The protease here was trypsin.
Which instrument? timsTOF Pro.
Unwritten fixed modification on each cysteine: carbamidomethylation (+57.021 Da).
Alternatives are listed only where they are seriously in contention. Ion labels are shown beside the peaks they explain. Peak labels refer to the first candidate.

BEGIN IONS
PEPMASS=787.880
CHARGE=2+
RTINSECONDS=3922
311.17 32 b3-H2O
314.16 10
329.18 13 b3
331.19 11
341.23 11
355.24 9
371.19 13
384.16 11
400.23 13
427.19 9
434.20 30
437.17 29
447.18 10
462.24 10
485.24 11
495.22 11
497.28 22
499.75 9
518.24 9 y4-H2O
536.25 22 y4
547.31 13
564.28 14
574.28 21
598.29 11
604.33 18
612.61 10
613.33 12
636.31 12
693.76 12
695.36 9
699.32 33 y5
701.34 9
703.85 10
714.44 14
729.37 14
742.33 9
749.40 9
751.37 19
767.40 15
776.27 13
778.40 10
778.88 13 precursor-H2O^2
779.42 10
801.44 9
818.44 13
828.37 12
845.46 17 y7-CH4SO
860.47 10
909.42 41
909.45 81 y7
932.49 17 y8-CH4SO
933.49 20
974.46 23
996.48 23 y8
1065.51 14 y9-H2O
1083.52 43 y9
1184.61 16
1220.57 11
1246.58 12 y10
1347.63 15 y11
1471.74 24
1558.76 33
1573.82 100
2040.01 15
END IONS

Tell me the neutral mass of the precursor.
1573.745 Da, calculated as (m/z − 1.00728) × 2.

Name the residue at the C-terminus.
Arginine (R)

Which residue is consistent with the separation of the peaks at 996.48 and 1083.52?
The gap equals 87.04 and corresponds to serine (S), which has a residue mass of 87.03.

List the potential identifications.
NLTYSSPLYVDM[Oxidation]R (secure, 99%)

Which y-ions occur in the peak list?
y4, y5, y7, y8, y9, y10 and y11.

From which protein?
DNA-directed RNA polymerase II subunit RPB2 (rpb2, Q02061), residues 108 to 120.

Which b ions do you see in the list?
b3.